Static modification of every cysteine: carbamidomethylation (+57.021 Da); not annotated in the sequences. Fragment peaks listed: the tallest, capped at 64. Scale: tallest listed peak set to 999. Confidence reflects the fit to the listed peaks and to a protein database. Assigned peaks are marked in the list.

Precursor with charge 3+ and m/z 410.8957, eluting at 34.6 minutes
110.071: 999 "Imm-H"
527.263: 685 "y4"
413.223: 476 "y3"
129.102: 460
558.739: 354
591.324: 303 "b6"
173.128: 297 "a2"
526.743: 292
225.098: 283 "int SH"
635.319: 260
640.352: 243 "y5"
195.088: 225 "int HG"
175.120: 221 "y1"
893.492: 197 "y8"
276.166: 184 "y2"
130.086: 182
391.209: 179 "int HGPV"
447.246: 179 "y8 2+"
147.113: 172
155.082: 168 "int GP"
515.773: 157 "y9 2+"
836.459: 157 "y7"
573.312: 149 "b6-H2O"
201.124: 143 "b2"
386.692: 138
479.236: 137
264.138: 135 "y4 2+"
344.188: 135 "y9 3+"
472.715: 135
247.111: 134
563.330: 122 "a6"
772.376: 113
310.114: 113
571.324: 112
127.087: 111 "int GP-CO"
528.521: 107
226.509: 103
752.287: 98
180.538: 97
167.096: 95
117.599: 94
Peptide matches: {"LSHGPVINHTR": 0.99}
Modified residues: none
Elemental formula: C53H87N19O15
Monoisotopic mass: 1229.6629 Da
Bond coverage: 8 of 10
Measured neutral mass: 1229.665 Da
Residues the ladder does not order: L1-S2, P5-V6

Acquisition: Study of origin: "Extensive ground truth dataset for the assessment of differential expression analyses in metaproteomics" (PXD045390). Peptides were produced with trypsin as the protease. Tandem mass spectra were obtained on Orbitrap Exploris 480 by means of HCD fragmentation.